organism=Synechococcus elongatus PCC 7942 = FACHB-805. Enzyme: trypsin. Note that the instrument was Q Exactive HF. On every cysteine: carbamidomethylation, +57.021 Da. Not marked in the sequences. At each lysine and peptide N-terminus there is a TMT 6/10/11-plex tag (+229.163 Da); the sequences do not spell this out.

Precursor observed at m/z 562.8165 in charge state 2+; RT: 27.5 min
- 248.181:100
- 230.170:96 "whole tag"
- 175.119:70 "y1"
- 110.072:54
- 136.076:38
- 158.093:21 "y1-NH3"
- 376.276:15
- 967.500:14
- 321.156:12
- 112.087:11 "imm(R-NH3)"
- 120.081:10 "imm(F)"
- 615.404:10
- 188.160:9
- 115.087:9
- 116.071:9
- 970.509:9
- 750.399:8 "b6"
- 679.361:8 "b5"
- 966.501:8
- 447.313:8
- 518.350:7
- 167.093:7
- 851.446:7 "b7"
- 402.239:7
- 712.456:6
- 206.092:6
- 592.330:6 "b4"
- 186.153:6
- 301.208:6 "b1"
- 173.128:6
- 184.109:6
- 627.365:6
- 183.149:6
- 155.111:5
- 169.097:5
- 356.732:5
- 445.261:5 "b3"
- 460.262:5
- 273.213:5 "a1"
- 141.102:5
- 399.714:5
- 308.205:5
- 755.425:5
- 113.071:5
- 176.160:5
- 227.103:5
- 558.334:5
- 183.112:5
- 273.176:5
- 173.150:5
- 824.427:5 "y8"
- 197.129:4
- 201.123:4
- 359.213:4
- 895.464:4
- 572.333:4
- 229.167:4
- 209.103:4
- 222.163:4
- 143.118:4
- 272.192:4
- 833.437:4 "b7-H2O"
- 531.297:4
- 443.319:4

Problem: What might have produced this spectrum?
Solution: {"ASGFSATVR": "99%"}

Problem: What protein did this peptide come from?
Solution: Biotin carboxylase (Synpcc7942_1451, Q31N88), residues 133 to 141.

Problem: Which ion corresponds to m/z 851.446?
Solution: m/z 851.446 represents b7, namely the first 7 residues (ASGFSAT), charge 1+.